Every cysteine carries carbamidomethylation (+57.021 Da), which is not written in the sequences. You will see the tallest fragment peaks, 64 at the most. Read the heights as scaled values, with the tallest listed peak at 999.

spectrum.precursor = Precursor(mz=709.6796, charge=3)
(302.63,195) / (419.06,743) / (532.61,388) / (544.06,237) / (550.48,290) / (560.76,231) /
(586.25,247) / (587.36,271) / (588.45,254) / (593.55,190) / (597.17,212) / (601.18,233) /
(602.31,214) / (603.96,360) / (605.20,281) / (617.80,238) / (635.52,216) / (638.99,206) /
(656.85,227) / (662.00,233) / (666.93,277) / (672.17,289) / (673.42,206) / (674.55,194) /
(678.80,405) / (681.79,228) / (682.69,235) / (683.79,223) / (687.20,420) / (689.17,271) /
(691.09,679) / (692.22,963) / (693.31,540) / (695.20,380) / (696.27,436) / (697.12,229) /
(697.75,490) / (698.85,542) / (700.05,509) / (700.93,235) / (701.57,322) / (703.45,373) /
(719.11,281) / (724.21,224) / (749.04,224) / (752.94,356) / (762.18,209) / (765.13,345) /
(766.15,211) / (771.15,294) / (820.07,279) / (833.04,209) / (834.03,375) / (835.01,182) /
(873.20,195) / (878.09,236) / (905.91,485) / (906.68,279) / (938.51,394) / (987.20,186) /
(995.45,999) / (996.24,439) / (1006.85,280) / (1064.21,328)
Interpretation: HNEELAALETWNN(+0.98)GKPFR
Estimated confidence: high, 95%
Other candidates: nothing close
Modified residues: deamidation on N13; Calculated monoisotopic mass: 2126.0181 Da; Bonds covered: 9 of 17; Measured neutral mass: 2126.017 Da
Labelled peaks: 302.63 (y5^2+), 419.06 (y3), 560.76 (y9^2+), 586.25 (y5-18), 603.96 (y5), 681.79 (y11^2+), 719.11 (y6), 752.94 (y13^2+), 762.18 (b13^2+), 765.13 (b7), 766.15 (b7 iso1), 878.09 (b8), 938.51 (y16^2+), 995.45 (y17^2+)

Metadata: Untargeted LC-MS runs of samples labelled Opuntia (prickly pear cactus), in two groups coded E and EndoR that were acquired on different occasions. Proteins were subjected to digestion with trypsin. Fragmentation | CID. Fragment tolerance: 0.5 m/z.